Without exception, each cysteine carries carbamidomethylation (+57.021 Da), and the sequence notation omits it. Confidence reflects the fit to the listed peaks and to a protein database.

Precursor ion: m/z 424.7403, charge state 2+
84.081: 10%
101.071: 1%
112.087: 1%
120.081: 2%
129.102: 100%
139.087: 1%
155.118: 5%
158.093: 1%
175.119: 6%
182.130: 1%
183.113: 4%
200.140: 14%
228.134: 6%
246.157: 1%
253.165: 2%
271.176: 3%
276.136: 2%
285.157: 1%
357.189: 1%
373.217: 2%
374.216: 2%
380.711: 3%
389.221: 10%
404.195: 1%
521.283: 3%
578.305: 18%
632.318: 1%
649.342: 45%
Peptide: AKAGFQAR (confident, 99%)
PTMs: none
Theoretical neutral mass: 847.4664 Da
Precursor mass error: -0.5 ppm
Explained intensity: 54%
Bond coverage: 7 of 7
Taxon: Frankia alni
Marked peaks: 649.342 (y6), 578.305 (y5), 200.140 (b2), 84.081 (imm. K-NH3), 389.221 (y7++), 175.119 (y1), 183.113 (b2-NH3), 380.711 (y7-NH3++), 521.283 (y4), 271.176 (b3), 253.165 (b3-H2O), 374.216 (y3), 276.136 (int. FQ), 120.081 (imm. F), 632.318 (y6-NH3), 158.093 (y1-NH3), 182.130 (b2-H2O), 357.189 (y3-NH3), 101.071 (imm. Q), 404.195 (int. AGFQ), 246.157 (y2), 112.087 (imm. R-NH3)

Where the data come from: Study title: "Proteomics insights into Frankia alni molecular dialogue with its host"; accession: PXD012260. Source organism: Frankia alni ACN14a. Sample conditions: strain: ACN14a. Protein digestion was performed with trypsin. Mass spectrometer: Q Exactive.